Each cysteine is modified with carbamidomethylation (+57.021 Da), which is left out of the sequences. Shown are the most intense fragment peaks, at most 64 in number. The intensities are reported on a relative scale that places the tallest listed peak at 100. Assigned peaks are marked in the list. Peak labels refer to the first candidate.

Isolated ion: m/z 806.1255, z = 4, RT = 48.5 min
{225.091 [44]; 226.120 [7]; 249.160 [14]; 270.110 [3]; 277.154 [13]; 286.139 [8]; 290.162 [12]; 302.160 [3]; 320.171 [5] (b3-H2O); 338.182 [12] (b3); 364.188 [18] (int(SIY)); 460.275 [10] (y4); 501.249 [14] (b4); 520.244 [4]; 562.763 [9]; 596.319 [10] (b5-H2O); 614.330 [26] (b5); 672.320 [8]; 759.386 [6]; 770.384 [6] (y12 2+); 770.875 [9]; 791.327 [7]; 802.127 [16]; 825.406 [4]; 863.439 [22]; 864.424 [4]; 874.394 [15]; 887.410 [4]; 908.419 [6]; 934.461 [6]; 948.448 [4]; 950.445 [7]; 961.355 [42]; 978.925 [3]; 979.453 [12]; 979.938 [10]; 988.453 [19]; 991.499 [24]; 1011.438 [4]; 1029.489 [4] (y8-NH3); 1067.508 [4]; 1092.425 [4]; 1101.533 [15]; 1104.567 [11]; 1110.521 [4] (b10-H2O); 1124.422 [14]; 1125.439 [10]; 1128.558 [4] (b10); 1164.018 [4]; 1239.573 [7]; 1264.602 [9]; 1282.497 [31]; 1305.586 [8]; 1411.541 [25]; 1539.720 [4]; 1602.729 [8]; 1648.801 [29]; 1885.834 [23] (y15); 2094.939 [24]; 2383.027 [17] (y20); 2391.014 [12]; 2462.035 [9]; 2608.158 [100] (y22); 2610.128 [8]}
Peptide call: HSIYLPQGTMHAACDHLENERWDELAK 0.90
Formula: C139H209N41O44S2; Intensity explained: 30%; Bond coverage: 8 of 26; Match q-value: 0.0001; Source protein: Uncharacterized protein (SMACR_09191, A0A8S8ZWD1); Location: 78-104; Protein's organism: Sordaria macrospora; Measured neutral mass: 3220.473 Da; Order taken from the database: H1-I3, P6-Q7, G8-M10, H11-A12, A13-D15, H16-D23, E24-K27

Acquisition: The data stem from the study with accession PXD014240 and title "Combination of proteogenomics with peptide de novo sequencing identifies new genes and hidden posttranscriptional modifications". The sample was taken from Sordaria macrospora. Digestion: trypsin.